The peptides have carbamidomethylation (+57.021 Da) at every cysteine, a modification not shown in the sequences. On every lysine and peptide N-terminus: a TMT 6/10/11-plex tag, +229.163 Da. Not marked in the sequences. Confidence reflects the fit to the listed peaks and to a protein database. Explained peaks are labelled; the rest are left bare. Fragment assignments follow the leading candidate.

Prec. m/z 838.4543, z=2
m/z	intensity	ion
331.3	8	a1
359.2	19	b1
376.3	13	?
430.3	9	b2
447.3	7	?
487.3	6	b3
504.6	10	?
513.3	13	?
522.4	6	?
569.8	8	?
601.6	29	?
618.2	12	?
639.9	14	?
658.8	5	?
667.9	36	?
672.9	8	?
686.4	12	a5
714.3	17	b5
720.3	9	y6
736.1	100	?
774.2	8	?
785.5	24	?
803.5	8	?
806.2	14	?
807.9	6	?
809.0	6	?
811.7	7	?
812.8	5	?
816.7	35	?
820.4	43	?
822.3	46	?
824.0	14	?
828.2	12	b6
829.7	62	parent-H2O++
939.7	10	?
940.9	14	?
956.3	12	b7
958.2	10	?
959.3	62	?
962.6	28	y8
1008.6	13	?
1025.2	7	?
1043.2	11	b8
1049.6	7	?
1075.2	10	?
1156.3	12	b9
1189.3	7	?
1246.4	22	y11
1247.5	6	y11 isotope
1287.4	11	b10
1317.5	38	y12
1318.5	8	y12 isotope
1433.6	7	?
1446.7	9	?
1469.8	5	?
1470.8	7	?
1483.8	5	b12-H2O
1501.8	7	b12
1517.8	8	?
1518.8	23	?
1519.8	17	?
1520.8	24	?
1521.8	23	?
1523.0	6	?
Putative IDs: {"EAGNINQSLMTLR": 0.99}
Elemental formula: C67[13C]4H123N20[15N]O23S; Precursor error: +0.9 ppm; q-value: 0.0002; Residues whose order the peaks leave open: N4-I5, T11-L12

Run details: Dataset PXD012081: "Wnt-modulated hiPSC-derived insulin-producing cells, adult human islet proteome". Origin (species): Homo sapiens. Experimental condition: run type: fraction series; material: hiPSC-derived pancreatic endocrine cells and adult pancreatic islets (mixed in TMT pool); extract: basic pH reversed-phase peptide fraction. Digestion protease: trypsin. Instrument: Orbitrap Fusion (fragmentation by CID). Low-resolution MS/MS; allow 0.5 m/z on fragment masses.